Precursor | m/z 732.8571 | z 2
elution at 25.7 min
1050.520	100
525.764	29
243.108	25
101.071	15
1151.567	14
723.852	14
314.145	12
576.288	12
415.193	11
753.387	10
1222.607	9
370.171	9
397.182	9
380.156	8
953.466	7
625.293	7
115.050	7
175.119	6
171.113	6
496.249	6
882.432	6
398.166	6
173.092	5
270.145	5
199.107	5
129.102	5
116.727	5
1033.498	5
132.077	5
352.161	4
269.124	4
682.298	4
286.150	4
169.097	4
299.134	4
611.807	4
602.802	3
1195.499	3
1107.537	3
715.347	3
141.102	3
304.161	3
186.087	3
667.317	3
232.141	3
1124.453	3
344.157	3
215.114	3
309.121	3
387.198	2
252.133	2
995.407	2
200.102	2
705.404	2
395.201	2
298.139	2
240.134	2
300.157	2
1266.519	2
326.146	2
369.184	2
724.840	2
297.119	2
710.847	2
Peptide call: GGQATPAEKETYGR
Reliability: 99%
Lower-ranked matches: -
PTMs: none | Theoretical neutral mass: 1463.7005 Da | Share of listed intensity explained: 81% | Bond coverage: 12 of 13 | Measured neutral mass: 1463.700 Da | Peptide ends: one end was not made by the enzyme | Stretches of unproven order: none
Explained peaks:
mz,ion
175.119,y1
232.141,y2
395.201,y3
496.249,y4
625.293,y5
753.387,y6
882.432,y7
953.466,y8
1050.520,y9
525.764,y9^2+
1151.567,y10
576.288,y10^2+
1222.607,y11
611.807,y11^2+
115.050,b2
243.108,b3
314.145,b4
415.193,b5
1033.498,y9-NH3
602.802,y11-H2O^2+
667.317,y12-NH3^2+
297.119,b4-NH3
397.182,b5-H2O
398.166,b5-NH3
215.114,a3
286.150,a4
387.198,a5
723.852,prec-H2O^2+
141.102,PA-CO internal
169.097,PA internal
171.113,TP-CO internal
173.092,AT internal
186.087,GQ internal
199.107,TP internal
200.102,QA internal
252.133,ATP-H2O internal
270.145,ATP internal
298.139,PAE internal
101.071,immonium Q

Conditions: Sample from Moorella thermoacetica ATCC 39073. The study asks how sporulation temperature affects the structure and protein composition of Moorella thermoacetica spores. Spores were produced at the optimal (55 °C) or low-limit (45 °C) temperature, and total spore protein extracts were compared by label-free shotgun proteomics on three biological replicates per temperature. Recorded for this sample: strain: ATCC 39073; material: spores; treatment: sporulation at 55 °C; medium: meat liver agar; extract: total spore protein extract. The peptides result from digestion with trypsin. The measurements used Exactive Plus as the mass spectrometer and HCD for fragmentation.